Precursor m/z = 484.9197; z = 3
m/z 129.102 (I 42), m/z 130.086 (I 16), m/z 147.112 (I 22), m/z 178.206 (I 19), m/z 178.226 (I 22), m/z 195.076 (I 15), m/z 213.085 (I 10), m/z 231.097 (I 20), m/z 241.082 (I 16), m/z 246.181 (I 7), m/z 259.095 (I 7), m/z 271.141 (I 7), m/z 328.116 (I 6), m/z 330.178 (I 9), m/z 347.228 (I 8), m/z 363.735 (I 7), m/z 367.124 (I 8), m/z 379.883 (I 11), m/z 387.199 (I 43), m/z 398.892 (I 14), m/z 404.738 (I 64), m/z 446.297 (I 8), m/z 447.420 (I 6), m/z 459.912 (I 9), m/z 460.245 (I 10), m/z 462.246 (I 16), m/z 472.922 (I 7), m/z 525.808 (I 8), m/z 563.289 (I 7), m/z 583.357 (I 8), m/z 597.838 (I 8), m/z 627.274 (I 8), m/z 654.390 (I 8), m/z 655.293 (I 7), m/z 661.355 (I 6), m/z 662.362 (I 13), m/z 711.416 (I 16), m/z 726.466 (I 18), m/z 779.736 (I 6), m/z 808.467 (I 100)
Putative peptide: EESGK(gg)PGAHVTVK
Assignment confidence: high, 99%
Alternative assignments: none found
Mods: a diglycine remnant of ubiquitin on K5 | Chemical formula: C61H101N19O22 | Calculated mass: 1451.7369 Da | Explained intensity: 71% | Backbone bonds with an ion: 11 of 12 | From protein: Heterogeneous nuclear ribonucleoproteins A2/B1 (HNRNPA2B1, P22626) | Residues: 100-112 | Observed mass: 1451.737 Da | Order not fixed by the main ion series: S3-G4
Fragment annotation: 147.112 [y1]; 246.181 [y2]; 347.228 [y3]; 446.297 [y4]; 583.357 [y5]; 654.390 [y6]; 711.416 [y7]; 808.467 [y8]; 404.738 [y8^2+]; 525.808 [y9^2+]; 597.838 [y11^2+]; 398.892 [y11^3+]; 662.362 [y12^2+]; 259.095 [b2]; 129.102 [y1-H2O]; 130.086 [y1-NH3]; 241.082 [b2-H2O]; 328.116 [b3-H2O]; 627.274 [b5-H2O]; 231.097 [a2]; 387.199 [internal SGK(gg)]; 462.246 [internal PGAHV]

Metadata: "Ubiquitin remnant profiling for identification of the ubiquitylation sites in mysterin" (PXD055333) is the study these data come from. Species: Homo sapiens. Experimental condition: strain: HEK293T; material: cells; genotype: mysterin RING finger mutant (H4014N) overexpression; extract: K-ε-GG ubiquitin remnant peptide enrichment. The digestion used trypsin. Fragmentation by HCD; spectra measured on Orbitrap Fusion Lumos.